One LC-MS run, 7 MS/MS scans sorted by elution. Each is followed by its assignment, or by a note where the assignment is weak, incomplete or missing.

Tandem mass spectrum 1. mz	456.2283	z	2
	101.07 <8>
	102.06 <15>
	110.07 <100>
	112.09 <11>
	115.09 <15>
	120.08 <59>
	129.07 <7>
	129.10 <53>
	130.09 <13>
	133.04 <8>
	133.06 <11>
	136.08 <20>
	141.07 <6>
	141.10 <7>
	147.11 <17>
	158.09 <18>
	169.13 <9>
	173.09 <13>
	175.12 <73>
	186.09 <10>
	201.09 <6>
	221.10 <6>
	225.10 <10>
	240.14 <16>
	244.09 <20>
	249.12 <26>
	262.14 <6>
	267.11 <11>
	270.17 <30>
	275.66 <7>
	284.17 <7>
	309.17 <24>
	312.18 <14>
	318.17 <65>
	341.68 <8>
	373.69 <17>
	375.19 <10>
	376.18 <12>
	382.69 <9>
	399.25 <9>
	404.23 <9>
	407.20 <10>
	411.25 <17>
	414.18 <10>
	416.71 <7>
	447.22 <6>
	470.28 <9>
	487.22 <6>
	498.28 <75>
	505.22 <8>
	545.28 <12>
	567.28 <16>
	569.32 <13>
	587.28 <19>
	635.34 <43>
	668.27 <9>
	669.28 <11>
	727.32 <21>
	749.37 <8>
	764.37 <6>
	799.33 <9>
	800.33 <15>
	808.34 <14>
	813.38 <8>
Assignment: FEHSVHR
Reliability: 99%
PTMs: none
Intensity explained: 52%
Peptide ends: one end was not made by the enzyme
Marked peaks:
y1: 175.12
y2: 312.18
y3: 411.25
y4: 498.28
y5: 635.34
y5 2+: 318.17
y6: 764.37
y6 2+: 382.69
b3: 414.18
y1-NH3: 158.09
y5-H2O 2+: 309.17
y6-H2O 2+: 373.69
a2: 249.12
parent-H2O 2+: 447.22
internal-HS: 225.10
E immonium: 102.06
H immonium: 110.07
R-NH3 immonium: 112.09
F immonium: 120.08

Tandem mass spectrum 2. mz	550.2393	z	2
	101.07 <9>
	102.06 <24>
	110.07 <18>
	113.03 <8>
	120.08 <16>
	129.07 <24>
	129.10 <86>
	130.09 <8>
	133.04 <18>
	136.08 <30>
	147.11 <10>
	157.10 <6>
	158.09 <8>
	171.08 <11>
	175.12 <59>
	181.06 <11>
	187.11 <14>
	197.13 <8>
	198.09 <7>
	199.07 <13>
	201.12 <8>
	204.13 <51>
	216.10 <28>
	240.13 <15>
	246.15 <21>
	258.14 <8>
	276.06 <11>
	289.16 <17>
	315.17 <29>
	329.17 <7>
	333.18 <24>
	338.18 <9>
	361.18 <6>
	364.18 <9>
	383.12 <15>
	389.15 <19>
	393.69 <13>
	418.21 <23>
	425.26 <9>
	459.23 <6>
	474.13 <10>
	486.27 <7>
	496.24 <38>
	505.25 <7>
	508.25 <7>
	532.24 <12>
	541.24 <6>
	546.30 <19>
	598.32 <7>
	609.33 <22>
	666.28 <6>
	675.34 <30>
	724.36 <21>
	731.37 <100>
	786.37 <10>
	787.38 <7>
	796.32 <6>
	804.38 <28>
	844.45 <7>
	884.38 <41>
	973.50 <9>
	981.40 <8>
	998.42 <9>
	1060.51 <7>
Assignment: TNC[Carbamidomethyl]DLYE[Carbamidomethyl]K
Reliability: 65%
Competing matches: TNC[Carbamidomethyl]DLYEK[Carbamidomethyl] - 5%
Marked peaks under the best match:
y1: 147.11
y2: 333.18
y3: 496.24
y4: 609.33
y5: 724.36
y6: 884.38
y7: 998.42
b2: 216.10
y1-H2O: 129.10
y1-NH3: 130.09
y2-H2O: 315.17
y7-NH3: 981.40
b2-H2O: 198.09
b2-NH3: 199.07
b4-NH3: 474.13
parent-H2O 2+: 541.24
internal-C[Carbamidomethyl]DL: 389.15
C(cam) immonium: 133.04
Y immonium: 136.08

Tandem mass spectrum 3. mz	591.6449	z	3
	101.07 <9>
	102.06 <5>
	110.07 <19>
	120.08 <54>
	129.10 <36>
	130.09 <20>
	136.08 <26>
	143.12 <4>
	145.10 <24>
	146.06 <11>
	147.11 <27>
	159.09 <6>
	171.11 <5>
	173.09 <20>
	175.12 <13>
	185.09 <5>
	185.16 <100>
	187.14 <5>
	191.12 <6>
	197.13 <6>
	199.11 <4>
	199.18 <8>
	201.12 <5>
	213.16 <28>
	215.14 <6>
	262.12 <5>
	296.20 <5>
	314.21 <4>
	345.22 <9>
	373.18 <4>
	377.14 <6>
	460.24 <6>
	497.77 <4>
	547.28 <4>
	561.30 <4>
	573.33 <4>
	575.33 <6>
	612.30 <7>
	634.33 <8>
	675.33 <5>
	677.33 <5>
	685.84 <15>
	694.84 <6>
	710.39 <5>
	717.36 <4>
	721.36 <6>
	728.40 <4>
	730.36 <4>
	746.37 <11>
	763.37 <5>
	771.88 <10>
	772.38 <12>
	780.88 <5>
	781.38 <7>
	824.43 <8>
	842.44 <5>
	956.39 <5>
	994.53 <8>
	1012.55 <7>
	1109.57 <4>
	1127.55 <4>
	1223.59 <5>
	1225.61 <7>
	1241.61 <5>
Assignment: VITAFNDGLNH[Oxidation]LDSLK
Reliability: 55%
Marked peaks:
y1: 147.11
y6: 728.40
y7: 842.44
y9: 1012.55
y10: 1127.55
y11: 1241.61
y12 2+: 694.84
y13 2+: 730.36
y14 2+: 780.88
b2: 213.16
b3: 314.21
y1-H2O: 129.10
y1-NH3: 130.09
y6-H2O: 710.39
y7-H2O: 824.43
y9-H2O: 994.53
y9-H2O 2+: 497.77
y10-H2O: 1109.57
y11-H2O: 1223.59
y11-H2O 2+: 612.30
y12-H2O 2+: 685.84
y13-H2O 2+: 721.36
y14-H2O 2+: 771.88
y14-NH3 2+: 772.38
b3-H2O: 296.20
a2: 185.16
internal-GL-CO: 143.12
internal-TA-CO: 145.10
internal-GL: 171.11
internal-TA: 173.09
internal-IT-CO: 187.14
internal-IT-H2O: 197.13
internal-SL: 201.12
internal-IT: 215.14
internal-FN: 262.12
internal-FND: 377.14
H immonium: 110.07
F immonium: 120.08
y14 2+ iso1: 781.38

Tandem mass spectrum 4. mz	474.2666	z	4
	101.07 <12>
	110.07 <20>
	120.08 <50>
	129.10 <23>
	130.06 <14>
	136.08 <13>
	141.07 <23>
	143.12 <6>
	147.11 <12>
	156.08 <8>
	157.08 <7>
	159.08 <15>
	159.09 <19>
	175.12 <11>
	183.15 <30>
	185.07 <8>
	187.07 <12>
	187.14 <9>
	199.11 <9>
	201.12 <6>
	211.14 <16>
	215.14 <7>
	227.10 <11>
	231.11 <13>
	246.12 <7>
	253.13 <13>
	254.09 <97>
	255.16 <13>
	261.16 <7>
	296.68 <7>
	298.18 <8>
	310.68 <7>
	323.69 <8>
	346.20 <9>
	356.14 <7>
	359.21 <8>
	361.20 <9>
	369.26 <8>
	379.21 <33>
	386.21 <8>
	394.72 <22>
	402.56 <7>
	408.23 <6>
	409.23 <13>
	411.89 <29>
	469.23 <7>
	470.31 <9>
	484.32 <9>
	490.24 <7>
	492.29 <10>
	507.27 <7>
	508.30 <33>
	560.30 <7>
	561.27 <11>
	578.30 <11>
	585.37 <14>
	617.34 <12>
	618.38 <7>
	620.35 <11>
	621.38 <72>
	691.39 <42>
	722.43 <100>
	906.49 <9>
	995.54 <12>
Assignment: RVIQYGAALMLGLGM[Oxidation]VGK picked at isotope +1
Reliability: 30%
Marked peaks:
y1: 147.11
y5: 507.27
y6: 620.35
y6 2+: 310.68
y13 2+: 617.34
b3: 369.26
b6 2+: 359.21
b7 2+: 394.72
y1-H2O: 129.10
y5-NH3: 490.24
b2-NH3 2+: 120.08
b7-NH3 2+: 386.21
Q immonium: 101.07
Y immonium: 136.08

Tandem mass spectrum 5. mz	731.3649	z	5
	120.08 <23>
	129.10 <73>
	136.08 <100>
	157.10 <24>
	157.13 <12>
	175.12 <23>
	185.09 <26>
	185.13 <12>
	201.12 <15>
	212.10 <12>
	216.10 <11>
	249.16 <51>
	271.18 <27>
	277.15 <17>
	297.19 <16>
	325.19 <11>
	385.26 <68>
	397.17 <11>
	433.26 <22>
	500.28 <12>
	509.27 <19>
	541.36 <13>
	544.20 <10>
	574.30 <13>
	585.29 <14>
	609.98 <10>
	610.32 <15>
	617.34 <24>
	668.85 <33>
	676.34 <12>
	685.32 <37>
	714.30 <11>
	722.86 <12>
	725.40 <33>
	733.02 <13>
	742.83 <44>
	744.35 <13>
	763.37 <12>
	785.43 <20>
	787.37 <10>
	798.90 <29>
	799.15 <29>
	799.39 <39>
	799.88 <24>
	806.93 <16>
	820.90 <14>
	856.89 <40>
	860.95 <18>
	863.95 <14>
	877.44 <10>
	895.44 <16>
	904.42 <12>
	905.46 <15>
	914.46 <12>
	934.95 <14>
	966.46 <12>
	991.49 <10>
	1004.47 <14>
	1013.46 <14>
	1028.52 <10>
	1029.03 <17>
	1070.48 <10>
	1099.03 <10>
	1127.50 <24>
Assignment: RYLPSPAKPDPNLYNTLDLN[Deamidated]GGKGGPGDEDDPLR
Reliability: 98%
PTMs: deamidation on N20
Intensity explained: 63%
Marked peaks:
y1: 175.12
y3: 385.26
y4: 500.28
y6: 744.35
y9: 1013.46
y10: 1070.48
y11: 1127.50
y14 2+: 685.32
y15 2+: 742.83
y16 2+: 799.39
y17 2+: 856.89
b3: 433.26
b5: 617.34
b7: 785.43
b12 2+: 668.85
b13 2+: 725.40
b14 2+: 806.93
b15 2+: 863.95
b16 3+: 609.98
b18 2+: 1028.52
y18-H2O 2+: 904.42
b16-H2O 2+: 905.46
internal-PS-CO: 157.10
internal-PS: 185.09
internal-PN: 212.10
internal-NT: 216.10
internal-YL-CO: 249.16
internal-YL: 277.15
internal-PAK: 297.19
internal-PNL: 325.19
internal-PAKPD: 509.27
Y immonium: 136.08
b16 3+ iso1: 610.32
b18 2+ iso1: 1029.03

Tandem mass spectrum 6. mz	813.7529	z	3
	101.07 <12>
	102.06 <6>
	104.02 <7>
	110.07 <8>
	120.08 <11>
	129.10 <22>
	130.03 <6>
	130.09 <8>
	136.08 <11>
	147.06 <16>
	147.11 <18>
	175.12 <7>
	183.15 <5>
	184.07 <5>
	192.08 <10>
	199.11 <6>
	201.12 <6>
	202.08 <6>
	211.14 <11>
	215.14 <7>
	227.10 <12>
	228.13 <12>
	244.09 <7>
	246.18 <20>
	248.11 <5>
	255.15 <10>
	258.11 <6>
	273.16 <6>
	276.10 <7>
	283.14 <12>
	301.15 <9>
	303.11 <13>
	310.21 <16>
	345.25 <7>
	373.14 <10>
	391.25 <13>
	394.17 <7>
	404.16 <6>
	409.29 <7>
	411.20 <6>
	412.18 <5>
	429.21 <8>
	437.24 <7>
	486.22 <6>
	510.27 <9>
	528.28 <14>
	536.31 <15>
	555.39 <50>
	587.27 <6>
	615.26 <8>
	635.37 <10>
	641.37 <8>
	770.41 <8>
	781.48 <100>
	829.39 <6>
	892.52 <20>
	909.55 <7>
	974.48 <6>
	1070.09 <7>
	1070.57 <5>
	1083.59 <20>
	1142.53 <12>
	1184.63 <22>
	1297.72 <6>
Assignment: GGSVQVLEDQELTC[Propionamide]QPEPLVVK
Reliability: 90%
PTMs: propionamide on C14
Intensity explained: 81%
Marked peaks:
y1: 147.11
y2: 246.18
y3: 345.25
y5: 555.39
y7: 781.48
y7 2+: 391.25
y8: 909.55
y9: 1083.59
y10: 1184.63
y11: 1297.72
b3: 202.08
b4: 301.15
b5: 429.21
b6: 528.28
b7: 641.37
b8: 770.41
b11: 1142.53
y1-H2O: 129.10
y1-NH3: 130.09
y8-NH3: 892.52
b3-H2O: 184.07
b4-H2O: 283.14
b5-H2O: 411.20
b5-NH3: 412.18
b6-H2O: 510.27
a4: 273.16
internal-PL-CO: 183.15
internal-PE-CO: 199.11
internal-PL: 211.14
internal-LT: 215.14
internal-PE: 227.10
internal-VQ: 228.13
internal-DQ: 244.09
internal-TC[Propionamide]-CO: 248.11
internal-QE: 258.11
internal-TC[Propionamide]: 276.10
internal-C[Propionamide]Q: 303.11
internal-PLV: 310.21
internal-EDQ: 373.14
internal-TC[Propionamide]Q: 404.16
internal-PEPL: 437.24
internal-LEDQ: 486.22
internal-PEPLV: 536.31
internal-PEPLVV: 635.37
Q immonium: 101.07
E immonium: 102.06

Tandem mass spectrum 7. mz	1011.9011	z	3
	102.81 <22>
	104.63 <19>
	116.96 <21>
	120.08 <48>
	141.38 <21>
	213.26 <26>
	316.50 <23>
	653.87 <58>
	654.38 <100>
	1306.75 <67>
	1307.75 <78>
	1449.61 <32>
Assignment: FLC[Carbamidomethyl]GFLIPVFIITAC[Carbamidomethyl]YLTIVFKLQR picked at isotope +1
Reliability: 55%
Marked peaks:
y22 2+: 1306.75
F immonium: 120.08

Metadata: Taxonomy: Mus musculus. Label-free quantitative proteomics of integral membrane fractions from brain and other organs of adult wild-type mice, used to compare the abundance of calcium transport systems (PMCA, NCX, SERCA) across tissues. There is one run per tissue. Recorded for this sample: genotype: wild type; material: lung; extract: integral membrane fraction (carbonate-extracted); time: adult. Proteins were digested with trypsin.